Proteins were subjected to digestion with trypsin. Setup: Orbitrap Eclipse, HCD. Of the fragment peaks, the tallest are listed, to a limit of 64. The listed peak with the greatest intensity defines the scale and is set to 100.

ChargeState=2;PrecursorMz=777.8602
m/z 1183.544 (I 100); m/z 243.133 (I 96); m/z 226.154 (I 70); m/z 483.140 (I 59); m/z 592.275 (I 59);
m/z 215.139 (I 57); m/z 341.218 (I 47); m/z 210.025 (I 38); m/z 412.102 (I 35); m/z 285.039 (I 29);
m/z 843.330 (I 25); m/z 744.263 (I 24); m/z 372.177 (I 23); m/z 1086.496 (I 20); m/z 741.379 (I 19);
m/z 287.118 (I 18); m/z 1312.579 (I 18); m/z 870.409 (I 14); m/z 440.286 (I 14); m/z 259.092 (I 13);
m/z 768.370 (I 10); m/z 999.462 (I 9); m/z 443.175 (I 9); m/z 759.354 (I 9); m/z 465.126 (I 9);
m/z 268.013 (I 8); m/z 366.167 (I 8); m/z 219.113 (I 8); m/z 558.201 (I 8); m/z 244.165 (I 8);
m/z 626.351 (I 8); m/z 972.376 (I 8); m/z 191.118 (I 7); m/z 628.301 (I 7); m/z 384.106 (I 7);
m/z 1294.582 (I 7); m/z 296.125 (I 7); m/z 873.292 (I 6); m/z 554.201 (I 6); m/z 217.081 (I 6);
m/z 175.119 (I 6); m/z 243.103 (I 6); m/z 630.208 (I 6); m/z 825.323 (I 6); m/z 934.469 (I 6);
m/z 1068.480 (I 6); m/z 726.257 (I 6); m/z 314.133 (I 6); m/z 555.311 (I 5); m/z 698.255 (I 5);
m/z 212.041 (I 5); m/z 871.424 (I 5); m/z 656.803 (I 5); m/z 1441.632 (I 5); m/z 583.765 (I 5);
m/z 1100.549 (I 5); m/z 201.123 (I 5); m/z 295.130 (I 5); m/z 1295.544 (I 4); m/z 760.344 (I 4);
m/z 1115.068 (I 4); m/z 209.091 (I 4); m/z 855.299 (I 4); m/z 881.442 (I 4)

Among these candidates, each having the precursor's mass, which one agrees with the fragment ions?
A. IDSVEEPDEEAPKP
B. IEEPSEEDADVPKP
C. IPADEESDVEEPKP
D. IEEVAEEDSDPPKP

It's B: IEEPSEEDADVPKP.

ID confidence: high
Assigned peaks:
mz,ion
215.139,a2+
217.081,internal-SE
226.154,y2-H2O+
243.133,b2+
244.165,y2+
259.092,internal-EE
296.125,internal-EPS-H2O
314.133,internal-EPS
341.218,y3+
372.177,b3+
440.286,y4+
443.175,internal-EEPS
555.311,y5+
558.201,internal-PSEED
583.765,y11-NH3++
592.275,y11++
626.351,y6+
656.803,y12++
741.379,y7+
870.409,y8+
999.462,y9+
1068.480,y10-H2O+
1086.496,y10+
1183.544,y11+
1294.582,y12-H2O+
1312.579,y12+
1441.632,y13+